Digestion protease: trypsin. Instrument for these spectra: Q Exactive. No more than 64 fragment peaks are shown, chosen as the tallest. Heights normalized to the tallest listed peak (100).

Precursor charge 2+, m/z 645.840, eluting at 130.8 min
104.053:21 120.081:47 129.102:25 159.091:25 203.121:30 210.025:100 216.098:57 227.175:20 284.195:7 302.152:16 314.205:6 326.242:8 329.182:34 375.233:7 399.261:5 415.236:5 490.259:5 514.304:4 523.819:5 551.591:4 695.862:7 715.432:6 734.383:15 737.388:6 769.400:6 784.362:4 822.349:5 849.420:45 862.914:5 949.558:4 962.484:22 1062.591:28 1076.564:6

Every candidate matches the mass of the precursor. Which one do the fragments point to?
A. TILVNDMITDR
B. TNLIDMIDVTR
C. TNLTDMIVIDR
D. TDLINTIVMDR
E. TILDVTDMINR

TNLIDMIDVTR, listed as B. Totals of matched b and y ions: 0 for A, 7 for B, 3 for C, 1 for D and 0 for E.

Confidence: near certain
What each peak is: imm M = 104.05, b2 = 216.10, b3 = 329.18, y3 = 375.23, y4 = 490.26, y6 = 734.38, y7 = 849.42, y8 = 962.48